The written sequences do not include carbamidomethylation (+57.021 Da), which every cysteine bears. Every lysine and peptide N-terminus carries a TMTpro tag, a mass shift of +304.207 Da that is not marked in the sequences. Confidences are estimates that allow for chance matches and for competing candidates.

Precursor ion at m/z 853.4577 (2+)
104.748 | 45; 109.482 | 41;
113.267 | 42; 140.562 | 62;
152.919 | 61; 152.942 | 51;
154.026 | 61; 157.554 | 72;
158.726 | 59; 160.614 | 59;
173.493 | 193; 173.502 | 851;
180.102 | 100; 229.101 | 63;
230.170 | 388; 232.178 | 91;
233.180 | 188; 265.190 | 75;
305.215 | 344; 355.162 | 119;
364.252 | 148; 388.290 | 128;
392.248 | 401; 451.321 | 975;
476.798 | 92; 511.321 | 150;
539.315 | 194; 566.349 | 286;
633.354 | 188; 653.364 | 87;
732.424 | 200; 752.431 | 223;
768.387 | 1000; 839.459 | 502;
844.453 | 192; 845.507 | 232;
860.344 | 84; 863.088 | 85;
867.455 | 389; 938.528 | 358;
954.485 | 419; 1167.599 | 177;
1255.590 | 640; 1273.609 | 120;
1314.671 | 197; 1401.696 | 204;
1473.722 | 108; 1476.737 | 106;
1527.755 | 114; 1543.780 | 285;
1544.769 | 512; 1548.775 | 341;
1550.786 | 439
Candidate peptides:
  SFGGDVSWDK (99%)
Modifications: only the fixed ones | Monoisotopic mass: 1704.8968 Da | Error: +2.4 ppm | Explained intensity: 53% | Backbone bonds with an ion: 8 of 9 | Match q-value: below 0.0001 | Protein: Pescadillo homolog (Pes1, Q9EQ61) | Observed mass: 1704.901 Da
What each peak is: 451.321 (y1); 566.349 (y2); 752.431 (y3); 839.459 (y4); 938.528 (y5); 1167.599 (y8); 1314.671 (y9); 392.248 (b1); 539.315 (b2); 653.364 (b4); 768.387 (b5); 867.455 (b6); 954.485 (b7); 1255.590 (b9); 364.252 (a1); 511.321 (a2); 844.453 (precursor-H2O++); 305.215 (intact tag)

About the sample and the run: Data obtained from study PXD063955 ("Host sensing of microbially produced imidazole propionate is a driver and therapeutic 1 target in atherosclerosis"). The origin of the sample is Mus musculus. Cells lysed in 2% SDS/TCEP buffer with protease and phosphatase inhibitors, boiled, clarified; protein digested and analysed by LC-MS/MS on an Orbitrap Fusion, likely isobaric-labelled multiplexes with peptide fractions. Proteins were proteolysed with trypsin. The measurements used Orbitrap Fusion as the mass spectrometer and HCD for fragmentation.